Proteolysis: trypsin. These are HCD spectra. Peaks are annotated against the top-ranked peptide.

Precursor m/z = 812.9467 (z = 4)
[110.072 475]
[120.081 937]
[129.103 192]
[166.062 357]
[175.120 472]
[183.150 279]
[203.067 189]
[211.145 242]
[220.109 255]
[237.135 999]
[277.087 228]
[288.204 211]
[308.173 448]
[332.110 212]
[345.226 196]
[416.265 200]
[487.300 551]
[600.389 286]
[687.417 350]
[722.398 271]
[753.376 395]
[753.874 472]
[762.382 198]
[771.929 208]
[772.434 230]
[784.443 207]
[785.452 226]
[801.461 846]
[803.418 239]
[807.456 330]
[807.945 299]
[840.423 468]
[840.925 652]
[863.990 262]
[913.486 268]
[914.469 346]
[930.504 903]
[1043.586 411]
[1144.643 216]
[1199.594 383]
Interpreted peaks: Imm-H (110.072), y1 (175.120), b2 (203.067), y2 (288.204), int. AVH (308.173), b3 (332.110), y3 (345.226), y13(2+) (722.398), y14(2+) (771.929), y14(2+) iso1 (772.434), y15(2+) (807.456), y16(2+) (863.990), b11 (1199.594)
Rank 1: SDELEATRPSIPILLAVGAVHQHLIQN(+0.98)GLR
ID confidence: 70%
Next best: SDELEATRPSIPILLAVGAVHQHLIQ(+0.98)NGLR (prob. 5%); SDELEATRPSIPILLAVGAVHQ(+0.98)HLIQNGLR (prob. 5%)
Too few site-determining ions to place the modification firmly.
Precursor neutral mass: 3247.758 Da